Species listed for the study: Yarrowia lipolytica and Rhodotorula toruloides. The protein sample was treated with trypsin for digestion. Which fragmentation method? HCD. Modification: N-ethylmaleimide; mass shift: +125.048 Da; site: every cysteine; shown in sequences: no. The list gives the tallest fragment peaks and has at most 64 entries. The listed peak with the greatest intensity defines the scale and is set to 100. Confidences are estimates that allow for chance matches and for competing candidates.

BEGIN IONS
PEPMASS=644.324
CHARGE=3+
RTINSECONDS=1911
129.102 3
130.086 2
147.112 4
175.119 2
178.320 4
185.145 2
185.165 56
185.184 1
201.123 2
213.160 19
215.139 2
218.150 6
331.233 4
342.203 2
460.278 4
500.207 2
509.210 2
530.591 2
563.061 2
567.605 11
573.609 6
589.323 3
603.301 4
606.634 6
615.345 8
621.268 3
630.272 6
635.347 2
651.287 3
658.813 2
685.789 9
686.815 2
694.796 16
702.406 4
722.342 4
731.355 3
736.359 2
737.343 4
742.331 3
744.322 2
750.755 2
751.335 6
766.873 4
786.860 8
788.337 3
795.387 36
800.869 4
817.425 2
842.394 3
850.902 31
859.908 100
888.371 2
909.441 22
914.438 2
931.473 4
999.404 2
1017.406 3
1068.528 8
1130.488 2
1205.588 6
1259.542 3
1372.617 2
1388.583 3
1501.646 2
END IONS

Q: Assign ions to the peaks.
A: 147.112 is y1, 218.150 is y2, 331.233 is y3, 460.278 is y4, 589.323 is y5, 702.406 is y6, 817.425 is y7, 931.473 is y8, 1068.528 is y9, 1205.588 is y10, 603.301 is y10 2+, 731.355 is y12 2+, 766.873 is y13 2+, 795.387 is y14 2+, 530.591 is y14 3+, 859.908 is y15 2+, 573.609 is y15 3+, 909.441 is y16 2+, 606.634 is y16 3+, 213.160 is b2, 342.203 is b3, 736.359 is b13 2+, 800.869 is b14 2+, 129.102 is y1-H2O, 130.086 is y1-NH3, 201.123 is y2-NH3, 914.438 is y8-NH3, 658.813 is y11-NH3 2+, 722.342 is y12-H2O 2+, 850.902 is y15-H2O 2+, 185.165 is a2

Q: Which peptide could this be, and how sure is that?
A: LVEGAQQHHNDIEEIAK - almost certain, 99%